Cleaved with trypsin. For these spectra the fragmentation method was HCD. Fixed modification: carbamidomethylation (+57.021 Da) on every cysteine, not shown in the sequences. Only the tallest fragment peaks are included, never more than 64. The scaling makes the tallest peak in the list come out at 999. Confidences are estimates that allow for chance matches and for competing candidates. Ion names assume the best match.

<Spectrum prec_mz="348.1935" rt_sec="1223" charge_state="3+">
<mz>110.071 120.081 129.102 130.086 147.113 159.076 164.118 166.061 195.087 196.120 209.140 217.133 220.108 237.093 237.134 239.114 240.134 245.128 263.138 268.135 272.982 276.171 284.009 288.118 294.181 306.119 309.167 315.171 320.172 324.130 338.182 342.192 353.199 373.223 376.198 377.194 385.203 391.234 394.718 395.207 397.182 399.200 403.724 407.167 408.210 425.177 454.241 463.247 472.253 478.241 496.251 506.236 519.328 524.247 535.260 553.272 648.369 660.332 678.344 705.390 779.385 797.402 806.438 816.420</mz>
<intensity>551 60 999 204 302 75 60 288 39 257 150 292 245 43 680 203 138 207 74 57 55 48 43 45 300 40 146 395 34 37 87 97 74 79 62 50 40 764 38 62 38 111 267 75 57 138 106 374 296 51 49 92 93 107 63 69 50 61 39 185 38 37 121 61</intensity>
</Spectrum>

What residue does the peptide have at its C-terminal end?
Lysine, i.e. K.

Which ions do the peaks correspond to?
y1 (147.113) | y2 (294.181) | y3 (391.234) | y3^2 (196.120) | y4 (519.328) | y5 (648.369) | y6 (705.390) | y6^2 (353.199) | y7 (806.438) | y7^2 (403.724) | y8^2 (472.253) | y8^3 (315.171) | b2 (237.134) | b3 (338.182) | b4 (395.207) | b5 (524.247) | y1-H2O (129.102) | y1-NH3 (130.086) | y2-H2O (276.171) | y3-H2O (373.223) | y7-H2O^2 (394.718) | y8-H2O^2 (463.247) | b3-H2O (320.172) | b4-H2O (377.194) | b5-H2O (506.236) | a2 (209.140) | a5 (496.251) | prec-H2O^3 (342.192) | int TG (159.076) | int PF-CO (217.133) | int HT (239.114) | int PF (245.128) | int TGE (288.118) | int HTGE (425.177) | imm. H (110.071) | imm. F (120.081)

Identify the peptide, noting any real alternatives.
VHTGEKPFK
Estimated probability: 0.99
Alternatives: none in contention